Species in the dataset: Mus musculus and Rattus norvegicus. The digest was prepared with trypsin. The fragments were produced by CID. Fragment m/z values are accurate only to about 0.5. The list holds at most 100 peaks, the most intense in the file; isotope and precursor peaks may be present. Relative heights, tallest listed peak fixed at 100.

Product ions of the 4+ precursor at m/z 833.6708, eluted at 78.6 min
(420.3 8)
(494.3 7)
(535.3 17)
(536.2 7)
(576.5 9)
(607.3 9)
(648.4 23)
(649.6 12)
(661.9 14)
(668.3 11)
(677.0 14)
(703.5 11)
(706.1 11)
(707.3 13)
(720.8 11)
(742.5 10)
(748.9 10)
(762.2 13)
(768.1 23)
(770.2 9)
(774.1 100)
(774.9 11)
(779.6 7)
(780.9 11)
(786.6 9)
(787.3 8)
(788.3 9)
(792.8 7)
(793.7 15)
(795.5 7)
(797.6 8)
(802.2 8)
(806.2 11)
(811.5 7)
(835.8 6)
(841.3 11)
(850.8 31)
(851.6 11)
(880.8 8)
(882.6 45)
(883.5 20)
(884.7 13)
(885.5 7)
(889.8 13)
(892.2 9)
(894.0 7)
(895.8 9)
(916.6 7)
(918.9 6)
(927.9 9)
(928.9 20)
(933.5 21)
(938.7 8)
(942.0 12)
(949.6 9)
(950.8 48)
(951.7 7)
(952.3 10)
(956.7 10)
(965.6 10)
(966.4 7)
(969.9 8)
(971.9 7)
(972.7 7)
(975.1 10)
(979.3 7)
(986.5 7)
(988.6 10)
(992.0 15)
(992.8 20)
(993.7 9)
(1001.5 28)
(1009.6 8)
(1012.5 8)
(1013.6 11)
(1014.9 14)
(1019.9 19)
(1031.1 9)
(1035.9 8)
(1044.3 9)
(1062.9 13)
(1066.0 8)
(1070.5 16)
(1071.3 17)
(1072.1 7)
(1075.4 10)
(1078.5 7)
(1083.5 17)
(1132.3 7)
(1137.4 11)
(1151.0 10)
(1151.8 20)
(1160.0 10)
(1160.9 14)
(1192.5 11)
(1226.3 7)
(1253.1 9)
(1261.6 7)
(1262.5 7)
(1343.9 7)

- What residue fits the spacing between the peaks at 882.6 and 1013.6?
  Measured gap 131.0 versus residue mass 131.0: a match to methionine (M).

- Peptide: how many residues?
  The peptide is 29 residues long.

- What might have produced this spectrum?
  * RYLSSVPSNFIGHLQSLTFNGMAYIDLC(+57.02)K - very strong, 99%

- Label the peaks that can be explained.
  y_3 420.3
y_4 535.3
y_5 648.4
y_6 811.5
y_7 882.6
y_8 1013.6
y_9 1070.5
b_5 607.3
b_10++ 576.5
b_14++ 786.6
b_15++ 850.8
b_16++ 894.0
b_17++ 950.8
b_21+++ 774.1
b_9-H2O 986.5
y_4 M+1 536.2
y_7 M+1 883.5

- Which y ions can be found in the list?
  y3, y4, y5, y6, y7, y8 and y9.